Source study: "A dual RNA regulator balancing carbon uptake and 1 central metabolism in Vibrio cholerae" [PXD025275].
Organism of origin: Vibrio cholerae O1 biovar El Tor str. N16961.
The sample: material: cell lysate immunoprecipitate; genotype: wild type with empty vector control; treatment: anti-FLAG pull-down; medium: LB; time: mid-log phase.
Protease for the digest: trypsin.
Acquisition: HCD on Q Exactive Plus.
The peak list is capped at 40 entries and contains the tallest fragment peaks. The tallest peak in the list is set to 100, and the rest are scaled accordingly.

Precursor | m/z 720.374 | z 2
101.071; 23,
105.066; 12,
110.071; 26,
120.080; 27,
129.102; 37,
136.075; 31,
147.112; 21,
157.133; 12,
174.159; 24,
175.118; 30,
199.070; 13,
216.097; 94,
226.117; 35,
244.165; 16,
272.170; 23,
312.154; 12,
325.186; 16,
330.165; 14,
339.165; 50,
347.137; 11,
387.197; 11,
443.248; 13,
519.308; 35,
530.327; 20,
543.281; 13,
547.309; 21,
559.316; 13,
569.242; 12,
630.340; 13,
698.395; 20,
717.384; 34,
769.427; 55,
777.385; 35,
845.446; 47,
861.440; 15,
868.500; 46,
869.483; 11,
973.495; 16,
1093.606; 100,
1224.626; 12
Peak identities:
  101.071 Imm-Q
  175.118 y1
  199.070 b2-NH3
  216.097 b2
  272.170 y2
  325.186 internal PQV
  347.137 b3
  547.309 y10++
  698.395 y6
  769.427 y7
  868.500 y8
  1093.606 y10
Ranking:
1. SQMPQVAQAVQPR	0.99
Modifications: none
Chemical formula: C60H102N20O19S
Theoretical neutral mass: 1438.7351 Da
Intensity explained: 42%
Bond coverage: 7 of 12
Protein's organism: Vibrio cholerae